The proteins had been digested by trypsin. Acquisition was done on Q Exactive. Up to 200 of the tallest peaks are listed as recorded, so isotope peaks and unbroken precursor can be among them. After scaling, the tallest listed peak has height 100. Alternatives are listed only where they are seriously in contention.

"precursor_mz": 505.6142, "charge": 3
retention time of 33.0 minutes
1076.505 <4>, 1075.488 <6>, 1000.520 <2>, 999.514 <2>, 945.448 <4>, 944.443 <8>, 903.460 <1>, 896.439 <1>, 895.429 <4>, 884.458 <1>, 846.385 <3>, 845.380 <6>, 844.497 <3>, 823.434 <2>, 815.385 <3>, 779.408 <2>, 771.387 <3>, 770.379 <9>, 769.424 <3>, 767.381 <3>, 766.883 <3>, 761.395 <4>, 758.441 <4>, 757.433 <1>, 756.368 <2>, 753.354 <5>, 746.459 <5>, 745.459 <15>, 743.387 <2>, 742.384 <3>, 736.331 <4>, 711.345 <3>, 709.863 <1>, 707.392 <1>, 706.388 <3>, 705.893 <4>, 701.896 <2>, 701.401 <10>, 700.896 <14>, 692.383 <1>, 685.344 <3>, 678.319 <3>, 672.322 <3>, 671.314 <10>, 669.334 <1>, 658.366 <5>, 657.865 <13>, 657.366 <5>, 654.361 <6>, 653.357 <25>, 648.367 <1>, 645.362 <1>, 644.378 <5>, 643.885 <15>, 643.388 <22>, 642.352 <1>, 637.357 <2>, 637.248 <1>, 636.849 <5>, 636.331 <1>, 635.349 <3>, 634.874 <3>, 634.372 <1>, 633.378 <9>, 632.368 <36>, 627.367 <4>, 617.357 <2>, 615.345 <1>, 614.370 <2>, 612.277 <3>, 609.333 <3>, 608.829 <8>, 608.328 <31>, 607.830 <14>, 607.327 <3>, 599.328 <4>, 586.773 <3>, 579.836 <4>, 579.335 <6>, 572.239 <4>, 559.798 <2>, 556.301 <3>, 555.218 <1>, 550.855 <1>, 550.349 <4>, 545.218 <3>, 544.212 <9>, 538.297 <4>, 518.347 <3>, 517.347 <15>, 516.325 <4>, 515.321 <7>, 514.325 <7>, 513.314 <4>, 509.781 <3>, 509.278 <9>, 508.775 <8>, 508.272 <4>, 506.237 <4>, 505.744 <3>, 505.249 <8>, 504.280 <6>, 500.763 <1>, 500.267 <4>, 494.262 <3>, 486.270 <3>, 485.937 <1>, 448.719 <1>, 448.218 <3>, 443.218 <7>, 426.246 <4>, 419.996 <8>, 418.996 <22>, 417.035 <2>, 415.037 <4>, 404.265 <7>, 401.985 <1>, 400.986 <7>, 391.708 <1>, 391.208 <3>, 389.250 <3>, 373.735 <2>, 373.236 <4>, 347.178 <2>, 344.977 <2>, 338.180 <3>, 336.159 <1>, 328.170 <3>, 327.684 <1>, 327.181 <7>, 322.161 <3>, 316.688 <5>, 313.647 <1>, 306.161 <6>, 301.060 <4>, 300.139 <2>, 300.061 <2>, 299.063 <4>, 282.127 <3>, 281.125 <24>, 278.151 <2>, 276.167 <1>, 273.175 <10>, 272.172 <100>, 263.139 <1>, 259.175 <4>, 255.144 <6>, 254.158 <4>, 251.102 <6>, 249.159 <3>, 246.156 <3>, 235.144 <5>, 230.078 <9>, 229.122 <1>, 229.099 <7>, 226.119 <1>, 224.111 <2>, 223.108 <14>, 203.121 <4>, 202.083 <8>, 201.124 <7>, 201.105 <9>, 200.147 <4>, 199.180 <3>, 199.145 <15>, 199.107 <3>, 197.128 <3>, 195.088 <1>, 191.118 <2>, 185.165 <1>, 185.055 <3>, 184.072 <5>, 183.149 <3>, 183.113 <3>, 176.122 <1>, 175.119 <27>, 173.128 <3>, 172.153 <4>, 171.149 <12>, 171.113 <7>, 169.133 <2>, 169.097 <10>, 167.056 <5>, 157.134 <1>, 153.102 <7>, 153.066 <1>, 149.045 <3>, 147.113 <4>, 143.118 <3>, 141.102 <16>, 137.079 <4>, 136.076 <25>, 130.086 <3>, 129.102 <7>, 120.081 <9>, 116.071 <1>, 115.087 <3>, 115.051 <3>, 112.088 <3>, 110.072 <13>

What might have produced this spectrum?
NDADRVVIDLTRK
Estimated confidence: 99%
Alternative assignments: none

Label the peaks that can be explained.
112.088 Imm-R-NH3
129.102 y1-H2O
130.086 y1-NH3
147.113 y1
202.083 a2
230.078 b2
259.175 y4++
316.688 y5++
336.159 b6++
373.236 y6++
373.735 y6++ iso1
404.265 y3
486.270 int. DLTR
517.347 y4
518.347 y4 iso1
550.349 y9++
550.855 y9++ iso1
555.218 b5-NH3
556.301 b10++
572.239 b5
614.370 y5-H2O
615.345 y5-NH3
632.368 y5
634.372 y11-H2O++
634.874 y11-NH3++
643.388 y11++
643.885 y11++ iso1
671.314 b6
672.322 b6 iso1
692.383 y12-NH3++
700.896 y12++
701.401 y12++ iso1
742.384 a7
743.387 a7 iso1
745.459 y6
746.459 y6 iso1
753.354 b7-NH3
770.379 b7
771.387 b7 iso1

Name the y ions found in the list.
y1, y3, y4, y5, y6, y9, y11 and y12.